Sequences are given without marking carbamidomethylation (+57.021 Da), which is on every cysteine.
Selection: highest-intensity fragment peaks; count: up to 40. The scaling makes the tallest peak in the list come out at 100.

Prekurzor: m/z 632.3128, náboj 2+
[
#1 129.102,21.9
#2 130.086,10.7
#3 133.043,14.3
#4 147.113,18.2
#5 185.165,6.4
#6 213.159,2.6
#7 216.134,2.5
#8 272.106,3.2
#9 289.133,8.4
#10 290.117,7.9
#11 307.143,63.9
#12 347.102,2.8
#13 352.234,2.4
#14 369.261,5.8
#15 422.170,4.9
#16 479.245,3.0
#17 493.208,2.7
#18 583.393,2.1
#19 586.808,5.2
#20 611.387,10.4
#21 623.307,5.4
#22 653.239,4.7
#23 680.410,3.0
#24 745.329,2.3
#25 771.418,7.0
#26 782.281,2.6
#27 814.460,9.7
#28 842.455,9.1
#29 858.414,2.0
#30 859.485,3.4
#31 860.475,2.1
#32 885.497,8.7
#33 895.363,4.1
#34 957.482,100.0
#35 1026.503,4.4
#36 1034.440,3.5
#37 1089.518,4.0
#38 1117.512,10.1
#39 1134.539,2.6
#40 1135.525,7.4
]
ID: VLRLECADCK
How sure: firm
Molecular formula: C51H90N16O17S2 | Calculated monoisotopic mass: 1262.6111 Da | From protein: 60S ribosomal protein L44 (LOC113497181, A0A7E5VVU2) | Position in protein: 67-76 | Stretches of unproven order: V1-L2
Peak annotations:
147.113	y1
307.143	y2
422.170	y3
493.208	y4
653.239	y5
782.281	y6
895.363	y7
213.159	b2
369.261	b3
611.387	b5
771.418	b6
842.455	b7
957.482	b8
479.245	b8 2+
1117.512	b9
129.102	y1-H2O
130.086	y1-NH3
289.133	y2-H2O
290.117	y2-NH3
1034.440	y8-NH3
352.234	b3-NH3
185.165	a2
583.393	a5
814.460	a7
1089.518	a9
623.307	prec-H2O 2+
347.102	int CAD
133.043	immonium C(cam)

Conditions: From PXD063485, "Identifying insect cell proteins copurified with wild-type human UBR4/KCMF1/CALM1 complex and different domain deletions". Material from Trichoplusia ni was analysed. Recorded for this sample: strain: High Five cells; material: purified recombinant human UBR4/KCMF1/CALM1 complex with copurified insect proteins; extract: HisTrap affinity and size-exclusion purification. Digestion enzyme: trypsin. Instrument: Orbitrap Exploris 480 (fragmentation by HCD).